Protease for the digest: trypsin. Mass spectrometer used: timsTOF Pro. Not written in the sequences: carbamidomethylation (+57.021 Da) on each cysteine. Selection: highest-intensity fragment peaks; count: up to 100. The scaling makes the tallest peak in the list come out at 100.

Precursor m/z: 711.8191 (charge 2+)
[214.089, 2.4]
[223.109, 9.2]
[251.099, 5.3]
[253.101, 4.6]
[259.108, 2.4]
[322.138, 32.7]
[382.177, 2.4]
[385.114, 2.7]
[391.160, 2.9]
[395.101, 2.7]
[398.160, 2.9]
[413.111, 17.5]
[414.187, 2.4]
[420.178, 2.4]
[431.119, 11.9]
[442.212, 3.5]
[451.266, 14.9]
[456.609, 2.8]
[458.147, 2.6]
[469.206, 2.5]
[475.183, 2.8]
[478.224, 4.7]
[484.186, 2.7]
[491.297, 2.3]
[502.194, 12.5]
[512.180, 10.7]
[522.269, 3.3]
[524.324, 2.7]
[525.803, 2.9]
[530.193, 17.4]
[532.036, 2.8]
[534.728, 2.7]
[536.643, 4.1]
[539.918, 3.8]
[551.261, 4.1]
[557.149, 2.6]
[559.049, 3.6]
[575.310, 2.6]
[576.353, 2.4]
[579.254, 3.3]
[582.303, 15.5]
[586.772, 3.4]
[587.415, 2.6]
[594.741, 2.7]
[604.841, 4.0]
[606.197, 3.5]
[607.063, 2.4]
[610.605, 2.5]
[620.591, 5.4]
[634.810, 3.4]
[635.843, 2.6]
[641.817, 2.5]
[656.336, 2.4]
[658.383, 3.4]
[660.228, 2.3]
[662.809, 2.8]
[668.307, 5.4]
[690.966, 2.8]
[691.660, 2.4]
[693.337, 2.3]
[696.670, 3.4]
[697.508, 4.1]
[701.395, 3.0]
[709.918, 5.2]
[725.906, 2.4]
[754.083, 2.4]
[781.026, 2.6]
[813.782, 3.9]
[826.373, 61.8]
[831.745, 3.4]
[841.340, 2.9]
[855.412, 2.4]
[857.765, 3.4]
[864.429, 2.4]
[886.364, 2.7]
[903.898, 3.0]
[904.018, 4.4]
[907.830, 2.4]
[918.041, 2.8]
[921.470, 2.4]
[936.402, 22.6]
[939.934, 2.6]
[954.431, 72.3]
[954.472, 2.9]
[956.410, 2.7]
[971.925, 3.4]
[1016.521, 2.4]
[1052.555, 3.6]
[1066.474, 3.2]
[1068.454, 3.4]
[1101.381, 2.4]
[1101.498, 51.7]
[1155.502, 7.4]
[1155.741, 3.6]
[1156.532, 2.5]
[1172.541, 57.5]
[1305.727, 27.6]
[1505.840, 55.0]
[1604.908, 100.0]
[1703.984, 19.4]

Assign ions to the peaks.
223.109 = a2, 251.099 = b2, 322.138 = b3, 382.177 = YAF internal, 391.160 = FQD internal, 451.266 = y3, 469.206 = b4, 551.261 = y8^2+, 579.254 = b5-18, 582.303 = y4, 586.772 = y9^2+, 668.307 = y10^2+, 693.337 = y5-18, 826.373 = y6, 841.340 = b7, 954.431 = y7, 1101.498 = y8, 1155.502 = y9-17, 1172.541 = y9

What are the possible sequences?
{"SYAFQDEMYIR": 0.99}

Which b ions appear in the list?
b2, b3, b4 and b7.

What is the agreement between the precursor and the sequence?
Theoretical m/z 711.8216; mass error -3.4 ppm.

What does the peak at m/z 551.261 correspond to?
Identity of m/z 551.261: y8^2+ - the last 8 residues (FQDEMYIR), charge 2+.